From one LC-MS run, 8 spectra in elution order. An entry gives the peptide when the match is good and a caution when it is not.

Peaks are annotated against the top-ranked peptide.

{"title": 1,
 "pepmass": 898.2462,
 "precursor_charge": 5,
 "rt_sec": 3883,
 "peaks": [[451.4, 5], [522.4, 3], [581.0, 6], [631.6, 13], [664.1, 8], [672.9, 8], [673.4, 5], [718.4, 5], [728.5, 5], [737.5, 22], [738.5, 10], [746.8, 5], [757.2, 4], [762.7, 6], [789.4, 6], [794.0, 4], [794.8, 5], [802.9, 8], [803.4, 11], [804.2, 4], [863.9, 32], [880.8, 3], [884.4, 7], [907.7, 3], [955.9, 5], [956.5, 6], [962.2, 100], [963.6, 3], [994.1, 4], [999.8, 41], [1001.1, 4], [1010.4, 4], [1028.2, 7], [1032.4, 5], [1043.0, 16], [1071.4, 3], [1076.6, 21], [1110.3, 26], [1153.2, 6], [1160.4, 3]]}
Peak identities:
  451.4 y1 +K[TMTpro]
  522.4 y2 +A
  863.9 y10^2
  962.2 y21^3
  1076.6 y24^3 +TEL
  1110.3 y25^3 +T
  718.4 b4
  789.4 b5 +A
  1032.4 b7 +DQ
  1160.4 b8 +Q
  631.6 b9^2 +T
  802.9 b12^2 +TEL
  999.8 y22^3 or b16-H2O^2
ID: [TMTpro]-QADVADQQTTELPAEN[Deamidated]GETENQSPASEEEK[TMTpro]EAK[TMTpro]
How sure: 0.70
Alternative assignments: [TMTpro]-QADVADQQTTELPAENGETEN[Deamidated]QSPASEEEK[TMTpro]EAK[TMTpro] (confidence 0.10)
Precursor neutral mass: 4486.195 Da

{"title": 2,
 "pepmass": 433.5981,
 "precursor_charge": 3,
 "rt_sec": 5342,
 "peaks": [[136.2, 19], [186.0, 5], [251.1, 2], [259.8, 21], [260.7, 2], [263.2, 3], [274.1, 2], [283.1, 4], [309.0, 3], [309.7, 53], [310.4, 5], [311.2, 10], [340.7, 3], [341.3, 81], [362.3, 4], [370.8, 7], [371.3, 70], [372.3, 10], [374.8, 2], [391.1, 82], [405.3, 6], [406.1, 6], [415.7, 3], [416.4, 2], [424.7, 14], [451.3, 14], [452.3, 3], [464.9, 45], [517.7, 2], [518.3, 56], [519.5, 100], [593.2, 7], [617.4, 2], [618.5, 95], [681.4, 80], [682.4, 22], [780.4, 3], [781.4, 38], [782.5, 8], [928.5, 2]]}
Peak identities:
  274.1 y2 +VR
  371.3 y3 +P
  518.3 y4 +F
  259.8 y4^2
  681.4 y5 +Y
  341.3 y5^2
  780.4 y6 +V
  519.5 b2 +[TMTpro]-TI
  618.5 b3 +V
  309.7 b3^2
  781.4 b4 +Y
  928.5 b5 +F
  464.9 b5^2
  391.1 y6^2 or b4^2
  136.2 immonium Y
  372.3 y3 M+1
  682.4 y5 M+1
  782.5 b4 M+1
ID: [TMTpro]-TIVYFPVR
How sure: 0.99
Precursor error: +0.4 ppm
Backbone bonds with an ion: 5 of 7
Precursor neutral mass: 1297.772 Da
Order taken from the database: T1-I2, V7-R8

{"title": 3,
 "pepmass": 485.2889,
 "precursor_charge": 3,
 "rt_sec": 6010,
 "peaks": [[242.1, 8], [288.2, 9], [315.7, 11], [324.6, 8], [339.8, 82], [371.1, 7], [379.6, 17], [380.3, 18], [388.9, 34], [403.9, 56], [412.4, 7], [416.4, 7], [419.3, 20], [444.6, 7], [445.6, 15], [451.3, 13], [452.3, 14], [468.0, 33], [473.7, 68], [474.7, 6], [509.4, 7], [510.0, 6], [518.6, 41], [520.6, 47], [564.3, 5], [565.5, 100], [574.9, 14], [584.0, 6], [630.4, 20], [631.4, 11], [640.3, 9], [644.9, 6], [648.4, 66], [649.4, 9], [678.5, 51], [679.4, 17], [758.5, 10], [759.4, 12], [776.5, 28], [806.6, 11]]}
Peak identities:
  288.2 y2 +LR
  419.3 y3 +M
  648.4 y5 +QT
  324.6 y5^2
  776.5 y6 +Q
  388.9 y6^2
  445.6 y7^2 +L
  452.3 b1 +[TMTpro]-F
  565.5 b2 +L
  678.5 b3 +L
  339.8 b3^2
  806.6 b4 +Q
  403.9 b4^2
  468.0 b5^2 +Q
  518.6 b6^2 +T
  584.0 b7^2 +M
  640.3 b8^2 +L
  630.4 y5-H2O
  315.7 y5-H2O^2
  758.5 y6-H2O
  759.4 y6-NH3
  509.4 b6-H2O^2
  574.9 b7-H2O^2
  631.4 y5-H2O M+1
  649.4 y5 M+1
  679.4 b3 M+1
ID: [TMTpro]-FLLQQTMLR
How sure: 0.99
Precursor error: +0.1 ppm
Backbone bonds with an ion: 8 of 8
Precursor neutral mass: 1452.845 Da
Order taken from the database: none

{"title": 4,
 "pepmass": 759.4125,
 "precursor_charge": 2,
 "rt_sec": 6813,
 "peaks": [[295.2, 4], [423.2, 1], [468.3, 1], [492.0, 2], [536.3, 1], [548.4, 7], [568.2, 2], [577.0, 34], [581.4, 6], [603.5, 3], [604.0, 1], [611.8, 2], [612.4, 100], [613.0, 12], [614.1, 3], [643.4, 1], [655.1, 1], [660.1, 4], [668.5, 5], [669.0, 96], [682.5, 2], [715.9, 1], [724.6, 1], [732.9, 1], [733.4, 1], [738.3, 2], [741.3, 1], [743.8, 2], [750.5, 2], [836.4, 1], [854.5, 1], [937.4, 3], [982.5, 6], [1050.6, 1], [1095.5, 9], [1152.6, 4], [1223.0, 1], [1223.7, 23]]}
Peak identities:
  295.2 y2 +LY
  937.4 y9
  468.3 b1 +[TMTpro]-Y
  581.4 b2 +I
  854.5 b5 +TGD
  982.5 b6 +Q
  1095.5 b7 +L
  1152.6 b8 +G
  1223.7 b9 +A
  750.5 prec-H2O^2
ID: [TMTpro]-YITGDQLGALY
How sure: 0.90
Precursor error: +0.4 ppm
Backbone bonds with an ion: 7 of 10
Precursor neutral mass: 1516.810 Da
Order taken from the database: T3-D5, L10-Y11

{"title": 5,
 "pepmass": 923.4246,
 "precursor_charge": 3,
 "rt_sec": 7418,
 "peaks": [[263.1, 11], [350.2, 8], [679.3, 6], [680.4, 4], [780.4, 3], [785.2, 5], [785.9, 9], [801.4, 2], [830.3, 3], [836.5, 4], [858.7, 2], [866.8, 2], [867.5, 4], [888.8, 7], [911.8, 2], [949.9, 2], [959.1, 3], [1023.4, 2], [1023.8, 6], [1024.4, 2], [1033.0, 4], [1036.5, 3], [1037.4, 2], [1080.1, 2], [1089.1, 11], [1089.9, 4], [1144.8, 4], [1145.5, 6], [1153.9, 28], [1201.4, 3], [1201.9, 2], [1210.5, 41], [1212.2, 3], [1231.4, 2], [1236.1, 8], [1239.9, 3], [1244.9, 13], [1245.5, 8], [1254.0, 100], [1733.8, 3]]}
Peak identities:
  263.1 y2 +PF
  350.2 y3 +S
  1036.5 y9
  679.3 b4
  780.4 b5 +T
  867.5 b6 +S
  785.2 b12^2
  866.8 b13^2 +Y
  1089.1 b17^2
  1153.9 b18^2 +E
  1210.5 b19^2 +L
  1254.0 b20^2 +S
  959.1 b15-H2O^2
  1080.1 b17-H2O^2
  1245.5 b20-NH3^2
  1037.4 y9 M+1
ID: [TMTpro]-SSTVTSDDNDNEYTTELELSPF
How sure: 0.90
Precursor error: -0.0 ppm
Backbone bonds with an ion: 9 of 21
Precursor neutral mass: 2767.252 Da
Order taken from the database: S1-V4, D7-E12, T14-L17, P21-F22

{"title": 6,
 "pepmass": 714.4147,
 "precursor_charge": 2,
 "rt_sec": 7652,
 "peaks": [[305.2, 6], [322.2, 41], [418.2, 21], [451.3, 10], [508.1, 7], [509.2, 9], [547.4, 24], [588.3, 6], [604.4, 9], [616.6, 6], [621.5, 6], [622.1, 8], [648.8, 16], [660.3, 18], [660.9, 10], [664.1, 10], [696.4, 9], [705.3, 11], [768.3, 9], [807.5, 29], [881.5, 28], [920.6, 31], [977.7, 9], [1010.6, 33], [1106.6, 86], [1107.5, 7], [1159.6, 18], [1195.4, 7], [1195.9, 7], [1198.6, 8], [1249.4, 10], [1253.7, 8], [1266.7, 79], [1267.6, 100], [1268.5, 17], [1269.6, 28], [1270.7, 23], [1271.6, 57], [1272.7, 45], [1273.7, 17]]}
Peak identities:
  322.2 y2 +FR
  451.3 y3 +E
  621.5 y5 +LG
  768.3 y6 +F
  881.5 y7 +L
  1010.6 y8 +E
  547.4 b2 +[TMTpro]-LE
  660.3 b3 +L
  807.5 b4 +F
  920.6 b5 +L
  977.7 b6 +G
  1106.6 b7 +E
  1253.7 b8 +F
  305.2 y2-NH3
  604.4 y5-NH3
  705.3 prec-H2O^2
  1107.5 b7 M+1
ID: [TMTpro]-LELFLGEFR
How sure: 0.99
Precursor error: +0.2 ppm
Backbone bonds with an ion: 8 of 8
Precursor neutral mass: 1426.815 Da
Order taken from the database: none

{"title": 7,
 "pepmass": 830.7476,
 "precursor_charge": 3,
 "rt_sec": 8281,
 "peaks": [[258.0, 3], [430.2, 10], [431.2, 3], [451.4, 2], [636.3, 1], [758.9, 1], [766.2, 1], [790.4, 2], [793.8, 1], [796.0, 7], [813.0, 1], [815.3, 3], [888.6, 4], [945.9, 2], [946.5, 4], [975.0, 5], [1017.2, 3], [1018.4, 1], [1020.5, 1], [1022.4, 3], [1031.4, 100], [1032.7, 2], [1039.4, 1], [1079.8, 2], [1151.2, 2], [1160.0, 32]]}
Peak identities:
  430.2 y4
  815.3 b11^2
  888.6 b12^2 +F
  945.9 b13^2 +D
  975.0 b14^2 +G
  1031.4 b15^2 +L
  1160.0 b17^2 +PC[Carbamidomethyl]
  431.2 y4 M+1
ID: [TMTpro]-VELLHNIDQDFFDGLPC[Carbamidomethyl]PG
How sure: 0.90
Precursor error: -0.5 ppm
Backbone bonds with an ion: 6 of 18
Precursor neutral mass: 2489.221 Da
Order taken from the database: V1-F11, P16-C17, P18-G19

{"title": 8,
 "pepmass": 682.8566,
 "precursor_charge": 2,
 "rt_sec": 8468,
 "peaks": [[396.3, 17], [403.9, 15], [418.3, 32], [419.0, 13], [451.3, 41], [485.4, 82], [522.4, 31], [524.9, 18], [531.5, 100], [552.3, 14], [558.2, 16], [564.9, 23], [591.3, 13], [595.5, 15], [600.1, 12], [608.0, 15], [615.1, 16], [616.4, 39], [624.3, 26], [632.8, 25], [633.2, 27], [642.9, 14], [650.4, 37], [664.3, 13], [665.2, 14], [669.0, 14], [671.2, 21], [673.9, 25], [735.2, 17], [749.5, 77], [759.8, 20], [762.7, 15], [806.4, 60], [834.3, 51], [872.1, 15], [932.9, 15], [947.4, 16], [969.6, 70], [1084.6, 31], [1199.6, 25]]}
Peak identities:
  396.3 y3 +DDF
  616.4 y5 +GY
  834.3 y7 +FA
  947.4 y8 +L
  418.3 b1 +[TMTpro]-L
  531.5 b2 +L
  749.5 b4 +FA
  806.4 b5 +G
  969.6 b6 +Y
  1084.6 b7 +D
  1199.6 b8 +D
  650.4 a3
  673.9 prec-H2O^2
ID: [TMTpro]-LLFAGYDDF
How sure: 0.99
Precursor error: +0.1 ppm
Backbone bonds with an ion: 7 of 8
Precursor neutral mass: 1363.699 Da
Order taken from the database: F3-A4

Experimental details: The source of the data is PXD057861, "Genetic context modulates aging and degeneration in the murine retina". The biological material was derived from Mus musculus. Proteins were proteolysed with trypsin. Fragmentation was carried out by CID, with Orbitrap Eclipse as the instrument. Low-resolution MS/MS; allow 0.5 m/z on fragment masses.